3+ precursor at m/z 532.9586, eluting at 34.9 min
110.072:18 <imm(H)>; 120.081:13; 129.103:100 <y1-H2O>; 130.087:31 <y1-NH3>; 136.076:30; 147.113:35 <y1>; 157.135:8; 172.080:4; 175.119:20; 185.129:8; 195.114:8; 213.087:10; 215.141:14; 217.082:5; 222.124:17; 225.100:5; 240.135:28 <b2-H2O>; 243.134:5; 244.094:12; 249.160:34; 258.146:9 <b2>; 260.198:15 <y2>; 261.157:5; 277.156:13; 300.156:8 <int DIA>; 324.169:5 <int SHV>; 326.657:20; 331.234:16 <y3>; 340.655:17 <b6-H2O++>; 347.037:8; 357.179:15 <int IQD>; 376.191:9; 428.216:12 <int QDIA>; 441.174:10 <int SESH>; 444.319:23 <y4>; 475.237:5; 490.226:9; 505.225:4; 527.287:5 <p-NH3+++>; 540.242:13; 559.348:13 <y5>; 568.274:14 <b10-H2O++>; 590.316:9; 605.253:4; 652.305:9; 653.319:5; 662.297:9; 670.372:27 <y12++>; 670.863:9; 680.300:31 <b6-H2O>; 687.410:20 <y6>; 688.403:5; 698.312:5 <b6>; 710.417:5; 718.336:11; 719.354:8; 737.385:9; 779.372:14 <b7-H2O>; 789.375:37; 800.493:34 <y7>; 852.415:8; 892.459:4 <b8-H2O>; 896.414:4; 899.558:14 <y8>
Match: EKSESHVIQDIALK, almost certain, 99%
Theoretical neutral mass: 1595.8519 Da
Intensity explained: 56%
Protein: DENN domain-containing protein 10 (DENND10, Q8TCE6)
Organism: Homo sapiens
Neutral mass: 1595.854 Da

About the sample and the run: The sample was prepared from Homo sapiens. Fragmentation = HCD.